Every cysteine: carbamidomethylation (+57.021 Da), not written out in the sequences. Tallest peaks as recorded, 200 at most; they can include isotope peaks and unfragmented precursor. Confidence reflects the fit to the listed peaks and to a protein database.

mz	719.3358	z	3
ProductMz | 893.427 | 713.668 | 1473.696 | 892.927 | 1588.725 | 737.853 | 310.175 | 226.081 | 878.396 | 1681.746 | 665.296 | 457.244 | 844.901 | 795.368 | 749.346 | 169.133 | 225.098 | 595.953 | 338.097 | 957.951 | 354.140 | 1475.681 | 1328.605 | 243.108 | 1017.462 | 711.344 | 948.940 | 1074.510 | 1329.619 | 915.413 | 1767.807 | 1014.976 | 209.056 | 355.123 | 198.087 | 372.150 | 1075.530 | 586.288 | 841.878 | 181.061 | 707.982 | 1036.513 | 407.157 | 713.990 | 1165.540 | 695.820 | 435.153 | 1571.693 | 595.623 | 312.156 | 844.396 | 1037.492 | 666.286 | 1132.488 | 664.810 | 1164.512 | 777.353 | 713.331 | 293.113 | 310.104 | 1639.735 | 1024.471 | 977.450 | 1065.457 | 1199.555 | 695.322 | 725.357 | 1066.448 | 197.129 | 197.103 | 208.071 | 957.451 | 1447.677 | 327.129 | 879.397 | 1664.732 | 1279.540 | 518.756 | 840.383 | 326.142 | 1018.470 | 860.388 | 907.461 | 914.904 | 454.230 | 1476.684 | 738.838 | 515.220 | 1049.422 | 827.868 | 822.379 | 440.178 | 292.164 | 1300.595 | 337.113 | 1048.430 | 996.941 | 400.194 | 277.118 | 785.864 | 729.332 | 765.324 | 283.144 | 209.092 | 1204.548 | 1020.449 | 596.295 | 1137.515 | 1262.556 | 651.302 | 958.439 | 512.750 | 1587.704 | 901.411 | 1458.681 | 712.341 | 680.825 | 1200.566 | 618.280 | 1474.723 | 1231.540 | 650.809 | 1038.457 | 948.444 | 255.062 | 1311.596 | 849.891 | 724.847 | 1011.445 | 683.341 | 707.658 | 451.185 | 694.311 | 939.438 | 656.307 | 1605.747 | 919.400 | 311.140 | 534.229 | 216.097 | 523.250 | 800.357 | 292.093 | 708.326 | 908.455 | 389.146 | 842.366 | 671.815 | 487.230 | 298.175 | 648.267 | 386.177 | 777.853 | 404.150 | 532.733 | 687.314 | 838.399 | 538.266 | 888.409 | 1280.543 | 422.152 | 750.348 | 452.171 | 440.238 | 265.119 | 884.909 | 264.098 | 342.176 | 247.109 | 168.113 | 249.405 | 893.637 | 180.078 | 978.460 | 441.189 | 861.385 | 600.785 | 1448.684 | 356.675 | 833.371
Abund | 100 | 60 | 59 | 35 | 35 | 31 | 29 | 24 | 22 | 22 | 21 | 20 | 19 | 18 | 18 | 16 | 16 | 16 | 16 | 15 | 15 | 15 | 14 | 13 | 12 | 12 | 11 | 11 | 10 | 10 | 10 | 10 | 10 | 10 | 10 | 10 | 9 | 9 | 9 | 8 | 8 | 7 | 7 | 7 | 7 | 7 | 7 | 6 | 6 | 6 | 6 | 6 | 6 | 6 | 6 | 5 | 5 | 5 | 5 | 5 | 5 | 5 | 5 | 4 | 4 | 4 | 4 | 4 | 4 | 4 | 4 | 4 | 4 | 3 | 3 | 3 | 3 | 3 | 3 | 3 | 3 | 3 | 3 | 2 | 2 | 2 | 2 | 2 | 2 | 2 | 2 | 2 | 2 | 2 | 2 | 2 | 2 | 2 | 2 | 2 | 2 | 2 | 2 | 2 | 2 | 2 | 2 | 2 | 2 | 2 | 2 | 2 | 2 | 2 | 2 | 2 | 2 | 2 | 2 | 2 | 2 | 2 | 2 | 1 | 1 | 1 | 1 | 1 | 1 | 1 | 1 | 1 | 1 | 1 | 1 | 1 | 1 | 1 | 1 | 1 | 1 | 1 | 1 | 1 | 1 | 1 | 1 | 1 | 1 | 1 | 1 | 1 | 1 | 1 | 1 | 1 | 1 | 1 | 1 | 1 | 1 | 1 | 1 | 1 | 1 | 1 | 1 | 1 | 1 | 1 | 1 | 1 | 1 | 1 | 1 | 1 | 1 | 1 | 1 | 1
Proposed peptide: QNEPVDNREPVEYEFYK 99%
Formula: C96H138N24O33; Calculated monoisotopic mass: 2154.9858 Da; Share of listed intensity explained: 44%; Protein match: Actin-like ATPase domain-containing protein (SMACR_05288, A0A8S8ZKZ6); Precursor neutral mass: 2154.986 Da; Residues whose order the peaks leave open: Q1-N2, N7-E9, Y16-K17
Fragment matches: 310.175 y2, 457.244 y3, 586.288 y4, 749.346 y5, 878.396 y6, 977.450 y7, 1074.510 y8, 1473.696 y11, 1588.725 y12, 844.396 y13^2+, 892.927 y14^2+, 595.623 y14^3+, 957.451 y15^2+, 243.108 b2, 372.150 b3, 785.864 b13^2+, 292.164 y2-H2O, 860.388 y6-H2O, 671.815 y10-NH3^2+, 1571.693 y12-NH3, 1767.807 y14-NH3, 948.444 y15-H2O^2+, 948.940 y15-NH3^2+, 225.098 b2-H2O, 226.081 b2-NH3, 354.140 b3-H2O, 355.123 b3-NH3, 452.171 b4-NH3, 1065.457 b9-NH3, 695.322 b12-H2O^2+, 695.820 b12-NH3^2+, 777.353 b13-NH3^2+, 1681.746 b14-H2O, 914.904 b15-H2O^2+, 996.941 b16-NH3^2+, 713.331 parent-H2O^3+, 169.133 PV-CO internal, 197.129 PV internal, 265.119 EY-CO internal, 277.118 EF internal, 283.144 FY-CO internal, 293.113 EY internal, 311.140 FY internal, 312.156 PVD internal, 386.177 DNR internal, 400.194 NRE internal, 422.152 EYE internal, 440.178 YEF internal, 515.220 DNRE internal, 618.280 PVEYE internal, 711.344 PVDNRE internal, 750.348 y5 M+1, 777.853 b13-NH3^2+ M+1, 861.385 y6-H2O M+1, 879.397 y6 M+1, 978.460 y7 M+1

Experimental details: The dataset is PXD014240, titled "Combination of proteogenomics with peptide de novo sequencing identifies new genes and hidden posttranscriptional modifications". Biological source: Sordaria macrospora. Sample conditions: strain: R19027 (wild type); genotype: wild type; genome: PRJNA391581; material: mycelium; time: 7 days; medium: BMM liquid medium; method: trypsin digestion, pH 8. Digest: trypsin.